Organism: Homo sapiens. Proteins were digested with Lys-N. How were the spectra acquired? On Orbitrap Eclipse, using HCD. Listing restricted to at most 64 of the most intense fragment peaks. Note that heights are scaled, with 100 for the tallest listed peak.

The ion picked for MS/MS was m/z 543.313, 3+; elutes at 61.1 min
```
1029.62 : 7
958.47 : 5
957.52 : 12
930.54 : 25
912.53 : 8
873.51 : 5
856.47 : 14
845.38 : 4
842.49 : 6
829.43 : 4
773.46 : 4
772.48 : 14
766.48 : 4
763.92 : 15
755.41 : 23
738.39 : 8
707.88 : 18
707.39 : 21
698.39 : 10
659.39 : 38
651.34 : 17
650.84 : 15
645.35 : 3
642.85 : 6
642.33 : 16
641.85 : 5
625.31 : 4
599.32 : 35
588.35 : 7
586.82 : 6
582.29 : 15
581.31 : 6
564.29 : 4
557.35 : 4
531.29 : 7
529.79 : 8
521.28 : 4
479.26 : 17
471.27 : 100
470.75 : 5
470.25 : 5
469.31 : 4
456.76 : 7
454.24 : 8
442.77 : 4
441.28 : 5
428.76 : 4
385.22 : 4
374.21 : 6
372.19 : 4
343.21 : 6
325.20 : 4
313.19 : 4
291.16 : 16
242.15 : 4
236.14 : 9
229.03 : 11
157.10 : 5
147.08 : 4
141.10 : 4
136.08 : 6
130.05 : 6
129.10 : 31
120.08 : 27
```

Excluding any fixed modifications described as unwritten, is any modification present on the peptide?
Nope.

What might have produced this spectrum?
KAQLFALTGVQPARQ
Confidence: 0.99

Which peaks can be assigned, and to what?
120.08 [immonium F]; 129.10 [int(GV-CO)]; 130.05 [y1-NH3]; 147.08 [y1]; 157.10 [int(GV)]; 236.14 [y4^2+]; 242.15 [int(QL)]; 313.19 [int(AQL)]; 325.20 [int(PAR)]; 374.21 [y3]; 428.76 [b8-NH3^2+]; 441.28 [b4]; 454.24 [y4-NH3]; 456.76 [b9-H2O^2+]; 471.27 [y4]; 582.29 [y5-NH3]; 588.35 [b5]; 599.32 [y5]; 659.39 [b6]; 698.39 [y6]; 738.39 [y7-NH3]; 755.41 [y7]; 772.48 [b7]; 856.47 [y8]; 873.51 [b8]; 912.53 [b9-H2O]; 930.54 [b9]; 1029.62 [b10]

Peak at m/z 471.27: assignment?
m/z 471.27 is y4: the last 4 residues (PARQ), charge 1+.

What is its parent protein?
Ubiquitin carboxyl-terminal hydrolase 14 (USP14, P54578), residues 30 to 44.

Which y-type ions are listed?
y1, y3, y4, y5, y6, y7 and y8.

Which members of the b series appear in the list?
b4, b5, b6, b7, b8, b9 and b10.